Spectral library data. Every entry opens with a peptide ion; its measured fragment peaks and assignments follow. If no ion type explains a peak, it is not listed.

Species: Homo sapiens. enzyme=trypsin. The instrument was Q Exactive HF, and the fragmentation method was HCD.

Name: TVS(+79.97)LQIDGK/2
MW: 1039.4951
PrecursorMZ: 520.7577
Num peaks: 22
129.103 22 y(1)-H2O
130.087 6 y(1)-NH3
147.114 12 y(1)
173.129 100 a(2)
186.124 7 y(2)-H2O
201.124 23 b(2)
204.135 36 y(2)
270.146 10 b(3)-H3PO4
319.163 21 y(3)
371.710 6 y(7)-H3PO4 2+
421.243 6 y(8)-H3PO4 2+
432.247 15 y(4)
471.768 25 p-H3PO4 2+
511.288 9 b(5)-H3PO4
543.278 6 y(5)-NH3
560.305 11 y(5)
609.264 8 b(5)
673.390 9 y(6)
722.347 11 b(6)
742.412 51 y(7)-H3PO4
840.390 26 y(7)
841.481 5 y(8)-H3PO4
Estimated confidence: 99%

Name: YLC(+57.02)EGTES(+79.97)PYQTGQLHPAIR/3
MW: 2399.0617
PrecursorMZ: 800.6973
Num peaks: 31
133.044 30 imm. C(cam)
136.076 73 imm. Y
175.120 22 y(1)
230.115 14 int(QT)
249.161 93 a(2)
262.087 12 int(C(+57.02)E-CO)
277.156 38 b(2)
290.081 24 int(C(+57.02)E)
347.103 12 int(C(+57.02)EG)
437.187 32 b(3)
456.294 100 y(4)
496.787 9 y(9) 2+
593.354 29 y(5)
690.874 24 y(12) 2+
691.376 36 y(12) 2+ 13C
706.438 12 y(6)
725.385 15 y(13)-H3PO4 2+
774.374 9 y(13) 2+
868.942 21 y(16)-H3PO4 2+
869.444 42 y(16)-H3PO4 2+ 13C
891.518 21 y(8)
917.928 18 y(16) 2+
918.433 28 y(16) 2+ 13C
973.946 12 y(17)-NH3 2+
992.567 26 y(9)
1013.478 12 y(18)-H3PO4 2+
1053.958 9 y(18)-NH3 2+
1054.460 19 y(18)-NH3 2+ 13C
1062.464 12 y(18) 2+
1062.971 24 y(18) 2+ 13C
1120.624 15 y(10)
Estimated confidence: 99%

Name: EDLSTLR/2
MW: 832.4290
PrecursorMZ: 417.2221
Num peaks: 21
112.087 3 imm. R-NH3
158.092 11 y(1)-NH3
173.129 54 int(LS-CO)
175.119 85 y(1)
183.114 4 int(LS-H2O)
187.144 19 int(TL-CO)
197.129 13 int(TL-H2O)
201.123 19 int(LS)
215.139 21 int(TL)
217.081 8 a(2)
227.066 16 b(2)-H2O
245.077 13 b(2)
271.176 9 y(2)-NH3
288.203 34 y(2)
340.151 4 b(3)-H2O
389.251 40 y(3)
458.273 6 y(4)-H2O
459.261 4 y(4)-NH3
476.283 100 y(4)
589.367 30 y(5)
704.394 8 y(6)
Estimated confidence: 99%